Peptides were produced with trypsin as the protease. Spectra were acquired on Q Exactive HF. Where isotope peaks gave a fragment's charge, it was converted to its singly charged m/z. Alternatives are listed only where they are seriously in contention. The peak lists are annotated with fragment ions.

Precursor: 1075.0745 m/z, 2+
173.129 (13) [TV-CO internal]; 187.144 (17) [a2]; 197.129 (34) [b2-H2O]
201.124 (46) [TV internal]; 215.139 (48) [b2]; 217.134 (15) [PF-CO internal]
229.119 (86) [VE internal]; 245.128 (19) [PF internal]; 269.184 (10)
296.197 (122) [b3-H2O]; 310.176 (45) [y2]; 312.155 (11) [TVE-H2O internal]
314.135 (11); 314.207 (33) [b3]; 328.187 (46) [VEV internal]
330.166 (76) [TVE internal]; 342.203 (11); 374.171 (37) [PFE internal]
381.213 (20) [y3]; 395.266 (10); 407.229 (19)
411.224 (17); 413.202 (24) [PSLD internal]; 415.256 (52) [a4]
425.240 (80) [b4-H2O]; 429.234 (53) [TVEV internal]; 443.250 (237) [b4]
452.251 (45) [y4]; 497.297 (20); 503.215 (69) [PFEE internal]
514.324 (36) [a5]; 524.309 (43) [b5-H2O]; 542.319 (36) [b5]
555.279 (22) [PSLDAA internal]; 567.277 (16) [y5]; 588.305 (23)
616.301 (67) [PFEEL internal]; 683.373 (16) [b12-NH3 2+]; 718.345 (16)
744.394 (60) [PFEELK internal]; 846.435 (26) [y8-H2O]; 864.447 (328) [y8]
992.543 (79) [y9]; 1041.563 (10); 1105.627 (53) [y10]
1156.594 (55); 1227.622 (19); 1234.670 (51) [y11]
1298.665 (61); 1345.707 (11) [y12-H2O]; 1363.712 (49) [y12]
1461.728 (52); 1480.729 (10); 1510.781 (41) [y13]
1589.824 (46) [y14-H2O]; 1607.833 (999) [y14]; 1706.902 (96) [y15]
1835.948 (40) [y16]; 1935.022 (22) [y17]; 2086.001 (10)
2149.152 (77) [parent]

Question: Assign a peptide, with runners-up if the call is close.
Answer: LTVEVPFEELKPSLDAAYK
Reliability: 99%
Other candidates: -

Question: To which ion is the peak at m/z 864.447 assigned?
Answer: The peak at m/z 864.447 is the ion y8, which here means the last 8 residues (PSLDAAYK), charge 1+.

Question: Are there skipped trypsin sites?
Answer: No missed sites.